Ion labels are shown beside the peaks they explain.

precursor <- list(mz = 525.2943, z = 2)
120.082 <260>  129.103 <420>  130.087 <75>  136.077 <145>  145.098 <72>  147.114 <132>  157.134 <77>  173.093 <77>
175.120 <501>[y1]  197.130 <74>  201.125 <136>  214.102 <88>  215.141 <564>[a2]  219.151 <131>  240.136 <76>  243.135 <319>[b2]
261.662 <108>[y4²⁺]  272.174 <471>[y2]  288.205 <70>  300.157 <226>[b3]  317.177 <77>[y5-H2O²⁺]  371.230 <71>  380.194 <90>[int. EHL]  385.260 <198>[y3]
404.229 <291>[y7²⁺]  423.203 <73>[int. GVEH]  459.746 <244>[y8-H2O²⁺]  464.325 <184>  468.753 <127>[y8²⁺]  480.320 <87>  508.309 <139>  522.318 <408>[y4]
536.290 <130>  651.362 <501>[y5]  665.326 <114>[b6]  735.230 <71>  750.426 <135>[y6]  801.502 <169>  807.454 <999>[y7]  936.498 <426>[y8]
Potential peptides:
1. IEGVEHLPR (0.99)
Formula: C46H76N14O14
Calculated monoisotopic mass: 1048.5665 Da
Error: +7.1 ppm
Cleavages seen: 8 of 8
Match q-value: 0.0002
Observed mass: 1048.574 Da

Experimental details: The sample derives from Homo sapiens. Recorded for this sample: strain: HEK293T; material: cells; treatment: untreated; extract: tandem affinity purification (streptavidin and S-protein beads). The proteins underwent trypsin digestion. Acquisition details: instrument Q Exactive, fragmentation HCD.